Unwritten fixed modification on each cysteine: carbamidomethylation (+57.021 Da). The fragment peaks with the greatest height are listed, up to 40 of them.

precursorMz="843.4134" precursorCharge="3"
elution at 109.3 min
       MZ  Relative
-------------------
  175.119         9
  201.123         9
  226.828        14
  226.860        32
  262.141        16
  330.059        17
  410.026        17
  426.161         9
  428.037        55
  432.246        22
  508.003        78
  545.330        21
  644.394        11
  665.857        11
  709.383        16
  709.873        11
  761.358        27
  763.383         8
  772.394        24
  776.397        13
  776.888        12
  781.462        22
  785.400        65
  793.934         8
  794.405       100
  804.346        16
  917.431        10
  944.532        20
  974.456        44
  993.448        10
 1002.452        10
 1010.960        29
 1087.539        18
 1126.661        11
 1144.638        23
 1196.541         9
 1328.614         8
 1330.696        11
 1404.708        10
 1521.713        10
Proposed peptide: IHNGDMQQTVFGILGINEEEQR 0.90
Modified residues: none | Calculated mass: 2527.2125 Da | Precursor mass error: +2.3 ppm | Share of listed intensity explained: 25% | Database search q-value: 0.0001 | Protein match: Aspartate--tRNA ligase (aspS, Q8XCI7) | Protein's organism: Escherichia coli | Neutral mass: 2527.218 Da
Identified fragments: [(175.119, "y(1)"), (804.346, "y(6)"), (917.431, "y(7)"), (974.456, "y(8)"), (1087.539, "y(9)"), (1404.708, "y(12)"), (1328.614, "b(12)"), (794.405, "y(14)-NH3^2+")]

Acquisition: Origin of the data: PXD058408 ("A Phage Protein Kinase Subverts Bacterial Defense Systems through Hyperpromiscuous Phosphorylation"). Organism: Escherichia coli. Conditions of this sample: material: cells. Proteolysis: trypsin. Fragmentation technique: HCD.